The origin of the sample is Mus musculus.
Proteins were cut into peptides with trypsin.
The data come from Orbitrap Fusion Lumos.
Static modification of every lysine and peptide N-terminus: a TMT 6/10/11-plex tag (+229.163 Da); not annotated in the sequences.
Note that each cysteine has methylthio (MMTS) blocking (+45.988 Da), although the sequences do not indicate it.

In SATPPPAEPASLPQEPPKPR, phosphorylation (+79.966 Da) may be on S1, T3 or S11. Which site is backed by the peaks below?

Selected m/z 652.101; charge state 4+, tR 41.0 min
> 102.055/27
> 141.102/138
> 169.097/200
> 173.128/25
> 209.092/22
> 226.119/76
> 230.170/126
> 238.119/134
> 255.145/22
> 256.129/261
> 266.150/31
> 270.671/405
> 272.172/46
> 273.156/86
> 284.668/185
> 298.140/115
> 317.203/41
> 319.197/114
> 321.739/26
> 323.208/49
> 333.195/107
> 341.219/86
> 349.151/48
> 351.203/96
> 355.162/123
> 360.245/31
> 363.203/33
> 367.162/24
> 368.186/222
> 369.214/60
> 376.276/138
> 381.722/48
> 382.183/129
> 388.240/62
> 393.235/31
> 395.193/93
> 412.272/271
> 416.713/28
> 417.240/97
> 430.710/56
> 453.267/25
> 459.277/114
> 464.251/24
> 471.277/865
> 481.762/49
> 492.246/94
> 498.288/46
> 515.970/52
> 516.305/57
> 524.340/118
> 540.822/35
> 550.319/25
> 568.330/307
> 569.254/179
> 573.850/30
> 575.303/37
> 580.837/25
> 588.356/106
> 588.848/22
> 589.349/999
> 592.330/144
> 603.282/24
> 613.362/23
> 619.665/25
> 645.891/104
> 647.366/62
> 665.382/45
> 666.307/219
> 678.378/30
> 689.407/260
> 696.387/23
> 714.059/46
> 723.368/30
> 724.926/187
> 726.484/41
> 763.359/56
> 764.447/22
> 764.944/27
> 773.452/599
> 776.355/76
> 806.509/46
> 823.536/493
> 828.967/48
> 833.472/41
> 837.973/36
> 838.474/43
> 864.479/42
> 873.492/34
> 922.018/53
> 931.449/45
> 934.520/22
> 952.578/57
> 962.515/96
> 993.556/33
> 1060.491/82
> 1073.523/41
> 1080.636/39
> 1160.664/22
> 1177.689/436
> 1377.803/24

Ion evidence (b(1) at 317.203 and b(2) at 388.240) fits T3, not S1. T3, not S11, is consistent with b(4) at 666.307, y(10)++ at 689.407 and y(12)++ at 773.452. So it is T3: SAT[Phospho]PPPAEPASLPQEPPKPR.

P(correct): 0.99
Peak assignments:
| m/z | ion |
|---|---|
| 589.349 | y(8)++ |
| 471.277 | b(3)-H3PO4 |
| 773.452 | y(12)++ |
| 823.536 | y(5) |
| 1177.689 | y(8) |
| 568.330 | b(4)-H3PO4 |
| 412.272 | y(5)++ |
| 256.129 | int(PAS) |
| 689.407 | y(10)++ |
| 666.307 | b(4) |
| 169.097 | int(PA) |
| 724.926 | y(11)++ |
| 569.254 | b(3) |
| 141.102 | int(PA-CO) |
| 238.119 | int(PAS-H2O) |
| 230.170 | whole tag |
| 355.162 | int(PQE) |
| 298.140 | int(PAE) |
| 645.891 | y(9)++ |
| 962.515 | b(8)-H3PO4 |
| 492.246 | int(PPPAE) |
| 395.193 | int(PPAE) |
| 1060.491 | b(8) |
| 226.119 | int(PQ) |
| 647.366 | y(16)+++ |
| 388.240 | b(2) |
| 369.214 | int(PASL) |
| 952.578 | y(6) |
| 516.305 | y(12)+++ isotope |
| 763.359 | b(5) |
| 922.018 | y(15)++ |
| 515.970 | y(12)+++ |
| 828.967 | y(13)-H2O++ |
| 272.172 | y(2) |
| 806.509 | y(5)-NH3 |
| 931.449 | b(7) |
| 665.382 | b(5)-H3PO4 |
| 838.474 | y(13)++ isotope |
| 864.479 | y(14)-H2O++ |
| 726.484 | y(4) |
| 317.203 | b(1) |
| 833.472 | b(7)-H3PO4 |
| 1080.636 | y(7) |
| 837.973 | y(13)++ |
| 540.822 | y(7)++ |
| 873.492 | y(14)++ |
| 363.203 | int(PPPA) |
| 393.235 | y(8)+++ |
| 266.150 | int(PPA) |
| 360.245 | a(2) |
| 102.055 | imm E |
| 764.944 | y(12)-NH3++ |
| 580.837 | y(8)-NH3++ |
| 1377.803 | y(10) |
| 255.145 | y(2)-NH3 |
| 764.447 | y(12)-H2O++ |
| 1160.664 | y(8)-NH3 |